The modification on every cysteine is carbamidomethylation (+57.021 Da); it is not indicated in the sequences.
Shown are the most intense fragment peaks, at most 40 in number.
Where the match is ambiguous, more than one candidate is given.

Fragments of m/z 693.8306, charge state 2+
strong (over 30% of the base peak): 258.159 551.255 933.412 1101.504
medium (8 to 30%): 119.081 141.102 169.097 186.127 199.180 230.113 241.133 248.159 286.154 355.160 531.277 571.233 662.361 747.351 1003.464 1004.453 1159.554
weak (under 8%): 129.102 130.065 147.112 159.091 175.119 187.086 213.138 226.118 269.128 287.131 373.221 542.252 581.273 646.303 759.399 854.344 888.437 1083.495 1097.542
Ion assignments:
129.102: y1-H2O
141.102: int(PA-CO)
147.112: y1
159.091: imm(W)
169.097: int(PA)
226.118: int(PAG)
248.159: y2
258.159: a2
286.154: b2
355.160: int(PAGE)
531.277: y5
542.252: y11-H2O++
551.255: y11++
571.233: int(PAGETD)
646.303: y6
747.351: y7
933.412: y9
1004.453: y10
1083.495: y11-H2O
1101.504: y11
Candidates, best first:
#1 WVPAGETDGPETK: 99%
Modifications: none | Explained intensity: 73% | Bonds covered: 8 of 12 | Precursor neutral mass: 1385.647 Da | Residues the ladder does not order: W1-V2, G5-E6, G9-E11

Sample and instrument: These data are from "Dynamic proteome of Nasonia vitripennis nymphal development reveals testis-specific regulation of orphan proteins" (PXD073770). The sample was sourced from Nasonia vitripennis. Digestion was done with trypsin. For these measurements the instrument was Q Exactive HF.